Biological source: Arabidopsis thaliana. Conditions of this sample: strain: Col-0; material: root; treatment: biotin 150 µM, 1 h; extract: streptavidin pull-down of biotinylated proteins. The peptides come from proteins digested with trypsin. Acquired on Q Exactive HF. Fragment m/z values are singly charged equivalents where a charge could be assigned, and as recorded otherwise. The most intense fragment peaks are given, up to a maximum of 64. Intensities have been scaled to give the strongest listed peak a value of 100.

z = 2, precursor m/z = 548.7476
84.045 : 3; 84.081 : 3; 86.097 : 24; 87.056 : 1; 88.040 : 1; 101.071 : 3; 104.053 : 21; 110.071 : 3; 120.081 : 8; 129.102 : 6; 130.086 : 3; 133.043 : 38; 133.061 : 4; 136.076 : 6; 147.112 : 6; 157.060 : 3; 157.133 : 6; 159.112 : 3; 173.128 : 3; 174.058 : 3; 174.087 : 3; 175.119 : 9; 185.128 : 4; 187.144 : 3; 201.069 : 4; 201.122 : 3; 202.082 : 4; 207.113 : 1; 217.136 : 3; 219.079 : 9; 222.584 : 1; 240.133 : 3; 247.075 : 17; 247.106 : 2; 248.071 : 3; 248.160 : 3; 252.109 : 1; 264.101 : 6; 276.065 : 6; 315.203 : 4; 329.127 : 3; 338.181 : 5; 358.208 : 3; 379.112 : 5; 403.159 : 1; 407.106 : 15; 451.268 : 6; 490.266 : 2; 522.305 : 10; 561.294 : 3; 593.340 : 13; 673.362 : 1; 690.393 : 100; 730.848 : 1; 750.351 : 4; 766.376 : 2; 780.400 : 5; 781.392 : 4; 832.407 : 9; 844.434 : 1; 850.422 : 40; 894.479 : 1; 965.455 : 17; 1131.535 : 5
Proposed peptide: MDC(cam)PAALYR, 99%
Modifications: carbamidomethylation on C3
Chemical formula: C46H73N13O14S2
Calculated monoisotopic mass: 1095.4841 Da
Precursor error: -3.2 ppm
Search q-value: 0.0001
Measured neutral mass: 1095.481 Da
Order not shown by the fragments: none
What each peak is: immonium L/I at 86.097, immonium D at 88.040, immonium M at 104.053, immonium C(cam) at 133.043, immonium Y at 136.076, internal AL-CO at 157.133, y1 at 175.119, internal AL at 185.128, a2 at 219.079, internal PAA at 240.133, b2 at 247.075, internal DC(cam)-CO at 248.071, internal DC(cam) at 276.065, internal C(cam)PA at 329.127, y2 at 338.181, a3 at 379.112, b3 at 407.106, y3 at 451.268, y4 at 522.305, y5 at 593.340, y6-NH3 at 673.362, y6 at 690.393, y7 at 850.422, y8 at 965.455